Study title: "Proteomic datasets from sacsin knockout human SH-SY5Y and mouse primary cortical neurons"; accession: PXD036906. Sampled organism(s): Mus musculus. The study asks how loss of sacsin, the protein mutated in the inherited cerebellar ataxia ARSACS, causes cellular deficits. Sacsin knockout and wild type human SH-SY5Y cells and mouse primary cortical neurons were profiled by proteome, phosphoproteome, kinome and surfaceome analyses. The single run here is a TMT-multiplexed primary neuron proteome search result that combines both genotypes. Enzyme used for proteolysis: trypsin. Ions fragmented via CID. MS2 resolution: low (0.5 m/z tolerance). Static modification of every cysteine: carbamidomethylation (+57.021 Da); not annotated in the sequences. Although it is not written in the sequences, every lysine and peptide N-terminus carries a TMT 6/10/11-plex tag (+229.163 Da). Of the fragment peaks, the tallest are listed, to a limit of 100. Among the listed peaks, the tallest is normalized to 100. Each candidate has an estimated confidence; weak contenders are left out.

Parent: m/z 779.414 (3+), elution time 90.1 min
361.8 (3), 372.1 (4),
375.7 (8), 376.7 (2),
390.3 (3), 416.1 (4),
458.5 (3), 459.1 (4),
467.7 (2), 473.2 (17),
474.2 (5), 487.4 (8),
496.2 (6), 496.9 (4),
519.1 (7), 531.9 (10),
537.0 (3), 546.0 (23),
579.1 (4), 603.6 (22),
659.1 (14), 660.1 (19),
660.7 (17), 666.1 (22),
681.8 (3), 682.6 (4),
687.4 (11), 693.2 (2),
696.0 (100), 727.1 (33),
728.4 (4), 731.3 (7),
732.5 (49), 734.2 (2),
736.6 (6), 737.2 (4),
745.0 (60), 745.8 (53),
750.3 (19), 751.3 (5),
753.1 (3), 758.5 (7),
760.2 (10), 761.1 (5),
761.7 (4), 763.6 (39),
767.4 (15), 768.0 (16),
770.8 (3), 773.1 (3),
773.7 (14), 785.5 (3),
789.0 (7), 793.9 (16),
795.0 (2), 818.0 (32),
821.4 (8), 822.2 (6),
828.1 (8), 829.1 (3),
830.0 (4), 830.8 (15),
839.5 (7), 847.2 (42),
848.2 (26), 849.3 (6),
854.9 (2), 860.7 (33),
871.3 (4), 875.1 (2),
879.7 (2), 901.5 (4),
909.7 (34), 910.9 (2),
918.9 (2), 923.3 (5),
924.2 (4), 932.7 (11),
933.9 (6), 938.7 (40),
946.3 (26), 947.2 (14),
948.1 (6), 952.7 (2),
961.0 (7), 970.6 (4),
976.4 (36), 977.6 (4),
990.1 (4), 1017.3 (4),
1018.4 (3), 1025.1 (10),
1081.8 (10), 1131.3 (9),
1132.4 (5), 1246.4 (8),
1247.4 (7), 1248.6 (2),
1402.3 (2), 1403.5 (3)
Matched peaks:
* 416.1 = y4
* 473.2 = y5
* 474.2 = y5 13C
* 546.0 = b9(2+)
* 579.1 = b3
* 603.6 = b10(2+)
* 659.1 = y6
* 660.1 = b11(2+)
* 696.0 = b12(2+)
* 745.0 = y15(2+) or b13(2+)
* 750.3 = b5
* 751.3 = b5 13C
* 760.2 = y7
* 761.1 = y7 13C
* 793.9 = y16(2+)
* 830.8 = b15-17(2+) or b15-18(2+)
* 847.2 = y8
* 848.2 = y8 13C
* 932.7 = b16(2+)
* 946.3 = y9
* 947.2 = y9 13C
* 1017.3 = y10
* 1025.1 = b19(2+)
* 1081.8 = b20(2+)
* 1131.3 = y11
* 1132.4 = y11 13C
* 1246.4 = y12
* 1247.4 = y12 13C
Proposed peptide: VIHGNPSGVDNAVSTWGGALR
Posterior probability: 0.99
Next best: none
Formula: C99[13C]4H163N30[15N]O31 | Theoretical neutral mass: 2335.2236 Da | Explained intensity: 42% | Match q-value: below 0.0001 | Measured neutral mass: 2335.220 Da